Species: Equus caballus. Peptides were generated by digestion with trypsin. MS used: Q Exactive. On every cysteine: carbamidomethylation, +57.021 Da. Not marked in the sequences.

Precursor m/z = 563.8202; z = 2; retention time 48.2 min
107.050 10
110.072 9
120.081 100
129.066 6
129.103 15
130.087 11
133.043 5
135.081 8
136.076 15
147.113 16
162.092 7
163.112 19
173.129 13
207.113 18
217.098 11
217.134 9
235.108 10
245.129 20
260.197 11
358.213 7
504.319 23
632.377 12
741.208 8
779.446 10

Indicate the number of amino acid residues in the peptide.
Its length is 10 residues.

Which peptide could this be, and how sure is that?
1. FSLFGAPFLK [99%]

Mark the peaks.
120.08: immonium F
129.07: int(GA)
129.10: y1-H2O
130.09: y1-NH3
147.11: y1
207.11: a2
217.10: b2-H2O
217.13: int(PF-CO)
235.11: b2
245.13: int(PF)
260.20: y2
358.21: int(PFL)
504.32: y4
632.38: y6
779.45: y7

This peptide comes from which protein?
Carboxylic ester hydrolase (LOC100050685, A0A9L0SFT5), residues 459 to 468.

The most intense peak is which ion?
m/z 120.081 corresponds to immonium F, i.e. the immonium ion of phenylalanine.

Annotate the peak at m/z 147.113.
m/z 147.113 is assigned as y1, that is, the last residue (K), charge 1+.